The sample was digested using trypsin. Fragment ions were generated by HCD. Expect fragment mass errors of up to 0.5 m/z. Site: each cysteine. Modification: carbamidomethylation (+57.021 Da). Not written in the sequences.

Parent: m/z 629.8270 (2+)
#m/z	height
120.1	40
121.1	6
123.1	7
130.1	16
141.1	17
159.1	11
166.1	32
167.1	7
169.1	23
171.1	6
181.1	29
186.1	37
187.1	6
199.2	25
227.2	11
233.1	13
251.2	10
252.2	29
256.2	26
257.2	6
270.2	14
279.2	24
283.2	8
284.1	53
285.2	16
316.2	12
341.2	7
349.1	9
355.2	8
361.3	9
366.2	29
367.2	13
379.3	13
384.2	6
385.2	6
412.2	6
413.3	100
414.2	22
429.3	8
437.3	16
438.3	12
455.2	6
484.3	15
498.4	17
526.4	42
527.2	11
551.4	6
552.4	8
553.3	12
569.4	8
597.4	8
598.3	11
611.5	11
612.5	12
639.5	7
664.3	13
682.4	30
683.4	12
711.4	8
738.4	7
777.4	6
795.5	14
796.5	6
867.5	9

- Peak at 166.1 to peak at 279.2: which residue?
  Here the gap is 113.1, a match for leucine or isoleucine (L/I) with its residue mass of 113.1.

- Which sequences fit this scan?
  ANPTAPWELIF, firm

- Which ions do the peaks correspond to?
  120.1: imm. F | 159.1: imm. W | 166.1: y1+ | 169.1: b2-NH3+ | 186.1: b2+ | 279.2: y2+ | 283.2: b3+ | 366.2: b4-H2O+ | 384.2: b4+ | 437.3: b5-H2O+ | 455.2: b5+ | 552.4: b6+ | 738.4: b7+ | 867.5: b8+

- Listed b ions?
  b2, b3, b4, b5, b6, b7 and b8.